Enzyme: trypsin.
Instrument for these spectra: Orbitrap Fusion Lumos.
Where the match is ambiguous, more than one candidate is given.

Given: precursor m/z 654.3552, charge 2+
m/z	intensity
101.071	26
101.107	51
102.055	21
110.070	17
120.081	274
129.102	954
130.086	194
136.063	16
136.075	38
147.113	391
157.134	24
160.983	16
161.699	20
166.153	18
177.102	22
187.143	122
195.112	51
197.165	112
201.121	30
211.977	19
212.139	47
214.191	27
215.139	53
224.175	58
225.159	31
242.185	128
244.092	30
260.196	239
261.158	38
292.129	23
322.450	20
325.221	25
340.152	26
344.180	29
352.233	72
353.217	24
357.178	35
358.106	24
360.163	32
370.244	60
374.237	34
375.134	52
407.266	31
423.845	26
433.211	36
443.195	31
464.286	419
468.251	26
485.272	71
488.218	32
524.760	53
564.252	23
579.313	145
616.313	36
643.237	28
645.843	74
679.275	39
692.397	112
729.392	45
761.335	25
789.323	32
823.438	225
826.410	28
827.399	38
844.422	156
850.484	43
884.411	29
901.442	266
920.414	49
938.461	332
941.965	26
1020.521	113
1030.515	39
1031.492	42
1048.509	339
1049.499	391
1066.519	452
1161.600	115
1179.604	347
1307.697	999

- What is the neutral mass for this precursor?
  That works out to 1306.696 Da: (m/z − 1.00728) × 2.

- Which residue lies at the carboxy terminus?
  K (lysine).

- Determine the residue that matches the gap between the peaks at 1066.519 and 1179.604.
  Observed difference: 113.085. Matching residue: leucine or isoleucine (L/I). Residue mass: 113.084.

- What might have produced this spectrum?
  KLQPAAM[+15.9949]YEIK
Reliability: 0.98

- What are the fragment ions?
  101.071 -> imm(Q), 101.107 -> a1, 102.055 -> imm(E), 129.102 -> y1-H2O, 130.086 -> y1-NH3, 136.075 -> imm(Y), 147.113 -> y1, 214.191 -> a2, 224.175 -> b2-H2O, 225.159 -> b2-NH3, 242.185 -> b2, 260.196 -> y2, 261.158 -> b5-NH3++, 352.233 -> b3-H2O, 353.217 -> b3-NH3, 370.244 -> b3, 524.760 -> b9++, 645.843 -> precursor-NH3++, 679.275 -> int PAAM[+15.9949]YE, 938.461 -> y8, 1020.521 -> a9, 1031.492 -> b9-NH3, 1048.509 -> b9, 1049.499 -> y9-NH3, 1066.519 -> y9, 1161.600 -> b10, 1179.604 -> y10, 1307.697 -> precursor